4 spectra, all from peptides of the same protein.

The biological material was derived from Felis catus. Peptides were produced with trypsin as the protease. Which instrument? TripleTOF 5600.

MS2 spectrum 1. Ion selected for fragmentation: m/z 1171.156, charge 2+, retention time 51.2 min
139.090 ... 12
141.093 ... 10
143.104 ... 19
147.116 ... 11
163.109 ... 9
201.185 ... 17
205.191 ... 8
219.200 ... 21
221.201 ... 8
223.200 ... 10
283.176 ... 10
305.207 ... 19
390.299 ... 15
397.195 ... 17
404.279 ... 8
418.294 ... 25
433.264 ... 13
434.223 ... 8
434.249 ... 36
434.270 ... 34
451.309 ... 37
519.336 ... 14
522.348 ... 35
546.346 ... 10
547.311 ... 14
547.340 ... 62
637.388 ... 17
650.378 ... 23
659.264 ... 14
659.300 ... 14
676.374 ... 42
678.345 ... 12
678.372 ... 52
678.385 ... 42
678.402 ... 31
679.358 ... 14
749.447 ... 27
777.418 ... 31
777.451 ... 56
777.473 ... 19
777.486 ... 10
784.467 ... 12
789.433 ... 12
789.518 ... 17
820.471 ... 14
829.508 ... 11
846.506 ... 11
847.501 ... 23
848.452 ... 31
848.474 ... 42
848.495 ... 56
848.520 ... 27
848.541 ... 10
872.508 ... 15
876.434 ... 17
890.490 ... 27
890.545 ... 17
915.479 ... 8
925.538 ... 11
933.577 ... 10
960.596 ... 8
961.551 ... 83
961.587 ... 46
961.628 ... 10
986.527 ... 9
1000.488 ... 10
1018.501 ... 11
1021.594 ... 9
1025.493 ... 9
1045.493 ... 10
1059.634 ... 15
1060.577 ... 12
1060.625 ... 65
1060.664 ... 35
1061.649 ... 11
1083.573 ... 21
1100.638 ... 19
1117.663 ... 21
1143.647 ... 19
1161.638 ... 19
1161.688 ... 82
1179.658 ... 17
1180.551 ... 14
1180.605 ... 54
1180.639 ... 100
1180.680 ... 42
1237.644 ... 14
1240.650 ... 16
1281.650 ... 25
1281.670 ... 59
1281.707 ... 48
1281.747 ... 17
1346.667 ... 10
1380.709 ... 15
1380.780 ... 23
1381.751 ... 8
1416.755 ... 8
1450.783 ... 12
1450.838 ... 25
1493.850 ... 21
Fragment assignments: 522.35 y2 +AK(+304.21) | 637.39 y3 +D | 915.48 y5 +MF | 986.53 y6 +A | 1083.57 y7 +P | 1180.64 y8 +P | 1281.67 y9 +T | 1493.85 y11 +LV | 434.25 b1 +(+304.21)-E | 547.34 b2 +L | 678.39 b3 +M | 777.45 b4 +V | 848.50 b5 +A | 961.59 b6 +L | 1060.63 b7 +V | 1161.69 b8 +T | 519.34 a2 | 650.38 a3 | 933.58 a6
Leading candidate: (+304.21)-ELMVALVTPPAMFDAK(+304.21), almost certain, 99%

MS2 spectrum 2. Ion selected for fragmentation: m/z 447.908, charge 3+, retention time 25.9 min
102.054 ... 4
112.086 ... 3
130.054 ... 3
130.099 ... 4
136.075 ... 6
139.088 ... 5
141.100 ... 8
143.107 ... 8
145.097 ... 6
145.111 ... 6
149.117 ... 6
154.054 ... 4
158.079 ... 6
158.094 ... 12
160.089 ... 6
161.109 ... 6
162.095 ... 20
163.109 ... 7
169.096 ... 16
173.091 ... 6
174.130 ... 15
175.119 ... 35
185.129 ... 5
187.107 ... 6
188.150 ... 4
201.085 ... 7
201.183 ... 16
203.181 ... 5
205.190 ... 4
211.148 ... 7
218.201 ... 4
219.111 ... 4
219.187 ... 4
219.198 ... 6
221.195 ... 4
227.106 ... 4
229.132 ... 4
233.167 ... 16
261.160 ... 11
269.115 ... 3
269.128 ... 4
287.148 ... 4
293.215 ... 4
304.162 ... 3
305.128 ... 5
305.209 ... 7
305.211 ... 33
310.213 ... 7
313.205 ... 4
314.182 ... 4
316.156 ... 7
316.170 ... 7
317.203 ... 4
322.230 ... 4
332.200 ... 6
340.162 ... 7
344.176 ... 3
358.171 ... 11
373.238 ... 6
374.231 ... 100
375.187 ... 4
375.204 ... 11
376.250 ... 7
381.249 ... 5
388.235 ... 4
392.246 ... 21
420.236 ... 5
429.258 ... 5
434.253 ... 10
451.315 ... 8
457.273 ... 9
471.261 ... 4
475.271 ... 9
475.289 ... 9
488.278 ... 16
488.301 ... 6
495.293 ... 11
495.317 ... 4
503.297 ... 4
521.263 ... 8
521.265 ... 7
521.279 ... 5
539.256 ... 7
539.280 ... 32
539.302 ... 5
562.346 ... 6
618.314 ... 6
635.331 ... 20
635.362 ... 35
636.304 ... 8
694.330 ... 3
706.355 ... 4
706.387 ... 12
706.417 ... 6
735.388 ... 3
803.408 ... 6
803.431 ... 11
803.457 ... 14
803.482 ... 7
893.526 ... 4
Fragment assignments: 175.12 y1 +R | 304.16 y2 +E | 375.20 y3 +A | 488.28 y4 +L | 635.36 y5 +F | 706.39 y6 +A | 803.43 y7 +P | 392.25 b1 +(+304.21)-S | 539.28 b2 +M(+15.99) | 158.09 y1-NH3 | 358.17 y3-NH3 | 471.26 y4-NH3 | 521.27 b2-H2O | 618.31 b3-H2O | 102.05 immonium E | 112.09 immonium R-NH3 | 305.21 whole tag
Leading candidate: (+304.21)-SM(+15.99)PAFLAER, almost certain, 99%

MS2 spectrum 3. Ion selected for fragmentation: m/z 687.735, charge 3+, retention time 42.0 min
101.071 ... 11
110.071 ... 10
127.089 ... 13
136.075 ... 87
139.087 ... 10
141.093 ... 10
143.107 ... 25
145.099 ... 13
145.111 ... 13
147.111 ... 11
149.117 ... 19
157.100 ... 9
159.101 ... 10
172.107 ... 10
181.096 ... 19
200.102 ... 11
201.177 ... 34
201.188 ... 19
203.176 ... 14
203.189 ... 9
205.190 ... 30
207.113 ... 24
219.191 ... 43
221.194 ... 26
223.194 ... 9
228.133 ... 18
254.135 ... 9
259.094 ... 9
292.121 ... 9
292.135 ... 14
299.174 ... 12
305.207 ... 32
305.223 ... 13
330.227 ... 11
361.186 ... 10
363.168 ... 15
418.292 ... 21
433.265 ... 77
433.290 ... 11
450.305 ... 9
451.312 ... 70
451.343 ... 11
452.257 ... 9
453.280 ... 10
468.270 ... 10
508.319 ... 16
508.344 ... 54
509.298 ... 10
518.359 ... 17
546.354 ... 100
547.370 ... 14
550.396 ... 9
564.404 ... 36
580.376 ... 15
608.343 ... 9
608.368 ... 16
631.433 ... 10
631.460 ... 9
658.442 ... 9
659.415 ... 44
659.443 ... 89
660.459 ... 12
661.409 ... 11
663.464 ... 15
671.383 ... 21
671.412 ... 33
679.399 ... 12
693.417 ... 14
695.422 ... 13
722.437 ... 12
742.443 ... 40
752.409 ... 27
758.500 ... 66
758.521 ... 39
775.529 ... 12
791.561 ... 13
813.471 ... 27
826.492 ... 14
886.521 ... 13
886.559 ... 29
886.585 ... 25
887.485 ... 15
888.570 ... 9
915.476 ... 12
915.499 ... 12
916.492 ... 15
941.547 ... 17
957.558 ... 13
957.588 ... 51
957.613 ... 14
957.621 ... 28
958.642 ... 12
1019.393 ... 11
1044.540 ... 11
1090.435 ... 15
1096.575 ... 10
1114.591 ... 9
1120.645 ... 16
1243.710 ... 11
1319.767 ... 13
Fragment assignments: 451.31 y1 +K(+304.21) | 508.34 y2 +G | 671.41 y3 +Y | 742.44 y4 +A | 813.47 y5 +A | 941.55 y6 +Q | 433.27 b1 +(+304.21)-Q | 546.35 b2 +L | 659.44 b3 +I | 758.50 b4 +V | 886.56 b5 +Q | 957.61 b6 +A | 1120.65 b7 +Y | 1319.77 b9 +QA | 518.36 a2 | 631.43 a3 | 299.17 internal VQA | 363.17 internal QAY | 101.07 immonium Q | 136.08 immonium Y
Leading candidate: (+304.21)-QLIVQAYQAAYGK(+304.21), almost certain, 99%

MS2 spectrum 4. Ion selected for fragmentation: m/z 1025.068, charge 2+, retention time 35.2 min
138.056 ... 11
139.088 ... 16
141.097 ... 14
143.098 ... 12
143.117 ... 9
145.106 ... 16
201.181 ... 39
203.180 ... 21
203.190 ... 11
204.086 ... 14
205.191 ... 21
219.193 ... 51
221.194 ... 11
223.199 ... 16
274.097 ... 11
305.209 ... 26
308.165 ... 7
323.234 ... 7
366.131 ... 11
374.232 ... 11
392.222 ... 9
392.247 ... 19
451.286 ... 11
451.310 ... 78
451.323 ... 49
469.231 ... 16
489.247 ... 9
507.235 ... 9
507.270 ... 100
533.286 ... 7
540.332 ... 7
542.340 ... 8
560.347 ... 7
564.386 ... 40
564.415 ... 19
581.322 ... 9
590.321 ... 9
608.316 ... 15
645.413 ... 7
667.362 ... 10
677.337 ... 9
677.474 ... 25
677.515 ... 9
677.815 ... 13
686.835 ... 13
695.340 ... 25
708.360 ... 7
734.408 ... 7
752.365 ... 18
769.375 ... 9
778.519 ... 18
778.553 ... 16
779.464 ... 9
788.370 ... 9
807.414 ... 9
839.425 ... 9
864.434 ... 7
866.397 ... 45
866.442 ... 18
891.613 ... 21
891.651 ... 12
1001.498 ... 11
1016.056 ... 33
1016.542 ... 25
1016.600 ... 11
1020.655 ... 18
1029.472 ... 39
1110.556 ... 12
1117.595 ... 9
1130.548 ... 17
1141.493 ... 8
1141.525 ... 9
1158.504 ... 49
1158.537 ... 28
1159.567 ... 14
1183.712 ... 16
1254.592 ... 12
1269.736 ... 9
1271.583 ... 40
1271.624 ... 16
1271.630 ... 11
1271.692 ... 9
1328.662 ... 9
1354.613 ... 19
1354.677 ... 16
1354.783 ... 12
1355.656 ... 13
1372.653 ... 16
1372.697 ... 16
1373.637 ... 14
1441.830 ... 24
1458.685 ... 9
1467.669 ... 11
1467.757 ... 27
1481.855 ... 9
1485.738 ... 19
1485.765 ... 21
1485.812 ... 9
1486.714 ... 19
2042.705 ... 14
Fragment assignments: 451.32 y1 +K(+304.21) | 677.47 y3 +LL | 778.52 y4 +T | 891.61 y5 +I | 1020.66 y6 +E | 1183.71 y7 +Y | 1354.78 y9 +GN | 1441.83 y10 +S | 392.25 b1 +(+304.21)-S | 507.27 b2 +D | 608.32 b3 +T | 695.34 b4 +S | 752.37 b5 +G | 1029.47 b7 +NY | 1158.54 b8 +E | 1271.62 b9 +I | 1372.65 b10 +T | 1485.74 b11 +L | 677.34 b4-H2O | 1141.49 b8-NH3 | 1254.59 b9-NH3 | 1016.06 p-H2O²⁺ | 1016.54 p-NH3²⁺ | 305.21 whole tag
Leading candidate: (+304.21)-SDTSGNYEITLLK(+304.21), almost certain, 99%

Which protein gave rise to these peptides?
Annexin (ANXA3, A0ABI7Z9A7).

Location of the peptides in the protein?
QLIVQAYQAAYGK (200-212), ELMVALVTPPAMFDAK (228-243), SMPAFLAER (395-403), SDTSGNYEITLLK (451-463).

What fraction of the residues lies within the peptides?
They account for 51 of the protein's 469 residues (11%).